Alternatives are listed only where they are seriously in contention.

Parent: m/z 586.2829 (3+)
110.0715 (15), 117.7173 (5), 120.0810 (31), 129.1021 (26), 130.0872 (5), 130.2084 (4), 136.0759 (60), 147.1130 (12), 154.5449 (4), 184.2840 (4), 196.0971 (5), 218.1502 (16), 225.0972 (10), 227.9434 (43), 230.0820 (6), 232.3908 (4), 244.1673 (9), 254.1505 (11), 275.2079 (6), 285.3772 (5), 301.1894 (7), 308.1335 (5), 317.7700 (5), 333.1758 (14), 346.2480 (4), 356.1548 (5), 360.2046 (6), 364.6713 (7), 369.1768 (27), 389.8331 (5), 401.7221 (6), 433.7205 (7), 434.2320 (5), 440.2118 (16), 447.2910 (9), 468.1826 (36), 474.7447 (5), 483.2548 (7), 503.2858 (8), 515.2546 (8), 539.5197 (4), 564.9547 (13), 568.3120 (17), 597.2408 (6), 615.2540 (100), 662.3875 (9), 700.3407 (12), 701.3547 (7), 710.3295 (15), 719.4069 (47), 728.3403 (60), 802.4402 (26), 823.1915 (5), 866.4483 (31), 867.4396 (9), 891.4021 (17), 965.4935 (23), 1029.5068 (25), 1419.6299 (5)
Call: HSENFLYM(+15.99)GSQTAKK
Confidence in the match: 99%
Modifications: oxidation on M8
Molecular formula: C76H117N21O25S
Monoisotopic mass: 1755.8250 Da
Share of listed intensity explained: 70%
Backbone bonds with an ion: 11 of 14
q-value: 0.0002
Species: Heterocephalus glaber
Stretches of unproven order: H1-S2, E3-N4, S10-Q11
Fragment assignments:
147.1130 y1
275.2079 y2
346.2480 y3
447.2910 y4
662.3875 y6
719.4069 y7
360.2046 y7(2+)
866.4483 y8
433.7205 y8(2+)
1029.5068 y9
515.2546 y9(2+)
225.0972 b2
468.1826 b4
615.2540 b5
308.1335 b5(2+)
728.3403 b6
364.6713 b6(2+)
891.4021 b7
129.1021 y1-H2O
130.0872 y1-NH3
802.4402 y8-CH4SO
401.7221 y8-CH4SO(2+)
483.2548 y9-CH4SO(2+)
597.2408 b5-H2O
710.3295 b6-H2O
356.1548 b6-NH3(2+)
700.3407 a6
564.9547 precursor-CH4SO(3+)
301.1894 int TAK
110.0715 imm H
120.0810 imm F
136.0759 imm Y

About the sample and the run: The study's record names Mus musculus and Heterocephalus glaber. Tissue homogenized in RIPA, SDS-PAGE, gel bands (22-65 kDa) excised, reduced, alkylated, trypsin digested, StageTip cleanup; nanoLC C18 on Orbitrap Exploris 480 with FAIMS (-40/-60 V), DDA top 12. Recorded for this sample: extract: in-gel tryptic digest. Proteolytic enzyme: trypsin. Spectra from Orbitrap Exploris 480, fragmentation method HCD.